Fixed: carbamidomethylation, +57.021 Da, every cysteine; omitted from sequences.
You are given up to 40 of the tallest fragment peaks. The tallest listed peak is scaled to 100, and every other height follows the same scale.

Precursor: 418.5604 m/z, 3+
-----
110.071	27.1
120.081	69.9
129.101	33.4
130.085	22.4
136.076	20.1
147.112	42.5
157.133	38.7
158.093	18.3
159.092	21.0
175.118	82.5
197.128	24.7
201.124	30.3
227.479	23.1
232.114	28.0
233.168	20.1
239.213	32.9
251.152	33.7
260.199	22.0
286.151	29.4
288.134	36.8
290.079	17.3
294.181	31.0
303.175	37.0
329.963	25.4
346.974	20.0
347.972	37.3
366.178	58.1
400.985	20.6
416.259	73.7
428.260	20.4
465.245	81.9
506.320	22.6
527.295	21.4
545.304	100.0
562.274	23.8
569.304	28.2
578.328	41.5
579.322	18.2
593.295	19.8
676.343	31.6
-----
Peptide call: LHDVLMELQR (secure, 99%)
Modifications: none | Mass error: -0.3 ppm | Share of listed intensity explained: 48% | Backbone bonds with an ion: 8 of 9 | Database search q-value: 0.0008 | Protein: Utrophin (UTRN, A0AAA9TJR2) | Residues: 420-429 | Order not shown by the fragments: L1-H2
Fragment ions: 545.304 -> y4 | 175.118 -> y1 | 465.245 -> b4 | 416.259 -> y3 | 366.178 -> b3 | 578.328 -> b5 | 303.175 -> y2 | 251.152 -> b2 | 676.343 -> y5 | 286.151 -> y2-NH3 | 110.071 -> immonium H | 562.274 -> y9-NH3 2+ | 527.295 -> y4-H2O | 158.093 -> y1-NH3

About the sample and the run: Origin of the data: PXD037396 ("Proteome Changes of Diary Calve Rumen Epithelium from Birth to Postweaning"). Source species: Bos taurus. The proteins underwent trypsin digestion. MS instrument: Q Exactive HF | fragmentation: HCD.